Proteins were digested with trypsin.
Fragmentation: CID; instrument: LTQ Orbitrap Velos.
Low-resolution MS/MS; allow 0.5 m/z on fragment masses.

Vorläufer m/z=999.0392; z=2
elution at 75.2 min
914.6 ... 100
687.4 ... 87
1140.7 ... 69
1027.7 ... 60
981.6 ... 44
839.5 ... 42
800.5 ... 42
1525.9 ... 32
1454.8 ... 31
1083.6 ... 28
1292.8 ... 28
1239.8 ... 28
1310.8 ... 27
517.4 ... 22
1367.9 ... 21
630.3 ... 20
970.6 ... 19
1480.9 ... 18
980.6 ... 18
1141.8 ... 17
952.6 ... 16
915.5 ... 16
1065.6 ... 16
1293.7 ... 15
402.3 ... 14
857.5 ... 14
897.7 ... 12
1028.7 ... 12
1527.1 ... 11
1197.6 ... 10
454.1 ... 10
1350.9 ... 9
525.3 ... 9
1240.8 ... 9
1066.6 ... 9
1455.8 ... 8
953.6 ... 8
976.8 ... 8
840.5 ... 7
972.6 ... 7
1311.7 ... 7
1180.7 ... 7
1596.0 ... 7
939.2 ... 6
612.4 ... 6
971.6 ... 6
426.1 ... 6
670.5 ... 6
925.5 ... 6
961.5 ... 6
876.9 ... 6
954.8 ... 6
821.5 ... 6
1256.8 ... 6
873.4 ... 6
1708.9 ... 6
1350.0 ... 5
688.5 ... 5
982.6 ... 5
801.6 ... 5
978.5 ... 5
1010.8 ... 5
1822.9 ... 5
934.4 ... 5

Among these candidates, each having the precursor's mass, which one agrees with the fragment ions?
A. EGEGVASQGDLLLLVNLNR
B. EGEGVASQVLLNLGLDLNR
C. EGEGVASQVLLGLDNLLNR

B; EGEGVASQVLLNLGLDLNR. Count of matched b and y ions: 11 for A, 22 for B and 16 for C.

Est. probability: 99%
Peak assignments:
m/z 402.3: y3
m/z 517.4: y4
m/z 687.4: y6
m/z 800.5: y7
m/z 914.6: y8
m/z 1027.7: y9
m/z 1140.7: y10
m/z 1239.8: y11
m/z 1367.9: y12
m/z 1454.8: y13
m/z 1525.9: y14
m/z 630.3: b7
m/z 857.5: b9
m/z 970.6: b10
m/z 1083.6: b11
m/z 1197.6: b12
m/z 1310.8: b13
m/z 1480.9: b15
m/z 1596.0: b16
m/z 1708.9: b17
m/z 1822.9: b18
m/z 670.5: y6-NH3
m/z 1350.0: y12-H2O
m/z 454.1: b5-H2O
m/z 525.3: b6-H2O
m/z 839.5: b9-H2O
m/z 952.6: b10-H2O
m/z 1065.6: b11-H2O
m/z 1180.7: b12-NH3
m/z 1292.8: b13-H2O
m/z 1350.9: y12-NH3 or b14-NH3
m/z 688.5: y6 isotope
m/z 801.6: y7 isotope
m/z 915.5: y8 isotope
m/z 971.6: b10 isotope
m/z 1028.7: y9 isotope
m/z 1141.8: y10 isotope
m/z 1240.8: y11 isotope
m/z 1311.7: b13 isotope
m/z 1455.8: y13 isotope
m/z 1527.1: y14 isotope